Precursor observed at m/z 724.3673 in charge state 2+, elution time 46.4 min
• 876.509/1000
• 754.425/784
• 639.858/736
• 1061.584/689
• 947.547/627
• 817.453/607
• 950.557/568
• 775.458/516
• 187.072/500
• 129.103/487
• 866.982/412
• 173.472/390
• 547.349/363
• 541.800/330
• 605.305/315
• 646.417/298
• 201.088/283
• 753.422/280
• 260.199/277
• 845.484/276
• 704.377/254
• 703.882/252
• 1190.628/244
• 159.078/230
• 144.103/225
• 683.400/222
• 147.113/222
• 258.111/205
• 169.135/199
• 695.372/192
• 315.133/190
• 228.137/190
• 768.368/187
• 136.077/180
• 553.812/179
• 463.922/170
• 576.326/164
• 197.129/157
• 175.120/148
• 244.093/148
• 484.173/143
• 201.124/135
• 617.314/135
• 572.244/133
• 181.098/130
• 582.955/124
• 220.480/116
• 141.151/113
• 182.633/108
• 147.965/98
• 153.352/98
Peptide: GEAENATEVSTVLK
How sure: confident
Formula: C60H102N16O25; Calculated monoisotopic mass: 1446.7202 Da; Precursor error: -0.1 ppm; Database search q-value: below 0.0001; Measured neutral mass: 1446.720 Da
Assigned peaks: y1-H2O = 129.103, y1 = 147.113, a2 = 159.078, b2 = 187.072, b3 = 258.111, y2 = 260.199, int. AEN = 315.133, b5-NH3 = 484.173, y5 = 547.349, y6 = 646.417, y7 = 775.458, y8 = 876.509, y9 = 947.547, y10 = 1061.584, y11 = 1190.628

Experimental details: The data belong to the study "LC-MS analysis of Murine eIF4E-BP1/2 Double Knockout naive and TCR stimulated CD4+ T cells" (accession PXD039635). The sample is from Mus musculus. The protease used was trypsin. Measured on Orbitrap Fusion.